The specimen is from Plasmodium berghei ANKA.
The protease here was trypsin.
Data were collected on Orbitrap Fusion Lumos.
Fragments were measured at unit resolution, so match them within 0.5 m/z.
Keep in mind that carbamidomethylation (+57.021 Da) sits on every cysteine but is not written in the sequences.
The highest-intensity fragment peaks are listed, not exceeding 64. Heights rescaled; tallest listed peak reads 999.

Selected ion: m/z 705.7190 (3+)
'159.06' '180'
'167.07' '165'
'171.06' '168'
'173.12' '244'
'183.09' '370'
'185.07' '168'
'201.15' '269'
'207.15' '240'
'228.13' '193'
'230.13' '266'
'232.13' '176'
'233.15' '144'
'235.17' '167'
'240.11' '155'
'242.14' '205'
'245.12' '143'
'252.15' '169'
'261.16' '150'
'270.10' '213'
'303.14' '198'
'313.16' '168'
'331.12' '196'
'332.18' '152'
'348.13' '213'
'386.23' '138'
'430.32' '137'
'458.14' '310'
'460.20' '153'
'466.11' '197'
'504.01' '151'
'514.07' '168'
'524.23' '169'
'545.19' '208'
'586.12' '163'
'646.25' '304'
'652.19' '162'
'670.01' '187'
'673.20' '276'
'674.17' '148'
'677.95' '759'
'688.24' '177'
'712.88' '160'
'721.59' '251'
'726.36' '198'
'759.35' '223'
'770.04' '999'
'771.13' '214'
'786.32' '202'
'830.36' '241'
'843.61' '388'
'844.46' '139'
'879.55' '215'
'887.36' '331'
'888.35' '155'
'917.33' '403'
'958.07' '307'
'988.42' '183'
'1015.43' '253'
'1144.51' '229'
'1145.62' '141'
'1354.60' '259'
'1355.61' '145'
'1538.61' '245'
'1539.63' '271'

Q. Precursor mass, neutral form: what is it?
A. It comes to 2114.135 Da, via (m/z − 1.00728) × 3.

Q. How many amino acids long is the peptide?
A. 20 residues.

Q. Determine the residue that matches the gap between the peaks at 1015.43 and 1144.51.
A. The residue matching the gap of 129.08 is glutamate (E), residue mass 129.04.

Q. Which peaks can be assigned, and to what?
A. 232.13 is y2, 458.14 is y4, 586.12 is y5, 673.20 is y6, 786.32 is y7, 887.36 is y8, 1015.43 is y9, 1144.51 is y10, 1354.60 is y12, 677.95 is y12^2+, 1538.61 is y14, 770.04 is y14^2+, 843.61 is y15^2+, 958.07 is y18^2+, 270.10 is b3-18, 331.12 is a4, 646.25 is a7, 830.36 is a9, 721.59 is y13^2+ or b14^2+, 888.35 is y8 M+1, 1145.62 is y10 M+1, 1355.61 is y12 M+1, 1539.63 is y14 M+1

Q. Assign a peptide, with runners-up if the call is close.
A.
  VTSAAFPSPIEKTISKPEGR, probability 0.99

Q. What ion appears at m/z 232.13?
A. m/z 232.13 is assigned as y2, that is, the last 2 residues (GR), charge 1+.

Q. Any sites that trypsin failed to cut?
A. Missed sites: 1, after K12.

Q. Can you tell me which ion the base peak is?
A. m/z 770.04: y14^2+, the last 14 residues (PSPIEKTISKPEGR), charge 2+.